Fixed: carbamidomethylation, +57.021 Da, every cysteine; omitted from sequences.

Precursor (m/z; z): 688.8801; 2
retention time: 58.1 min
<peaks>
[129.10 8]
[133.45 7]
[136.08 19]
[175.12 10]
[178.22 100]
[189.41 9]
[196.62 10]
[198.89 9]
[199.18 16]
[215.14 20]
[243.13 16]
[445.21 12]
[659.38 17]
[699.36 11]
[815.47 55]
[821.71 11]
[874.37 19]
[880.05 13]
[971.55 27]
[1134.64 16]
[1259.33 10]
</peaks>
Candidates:
- ELYGVGVEK(gg)LR: 0.99
Precursor mass error: -0.2 ppm | Matched intensity: 46% | Backbone bonds with an ion: 5 of 10 | Protein: Replication factor C subunit 3 (RFC3, P40938) | Neutral mass: 1375.746 Da
Matched peaks: y1 175.12, y4 659.38, y6 815.47, y8 971.55, y9 1134.64, b2 243.13, b4-H2O 445.21, a2 215.14, immonium Y 136.08

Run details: The analysed material came from Homo sapiens. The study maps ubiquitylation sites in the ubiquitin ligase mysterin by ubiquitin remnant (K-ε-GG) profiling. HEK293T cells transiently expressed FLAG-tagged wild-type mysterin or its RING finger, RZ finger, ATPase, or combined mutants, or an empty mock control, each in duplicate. Conditions of this sample: strain: HEK293T; material: cells; genotype: mysterin RING finger mutant (H4014N) overexpression; extract: K-ε-GG ubiquitin remnant peptide enrichment. Enzyme: trypsin. Data were collected with HCD fragmentation on Orbitrap Fusion Lumos.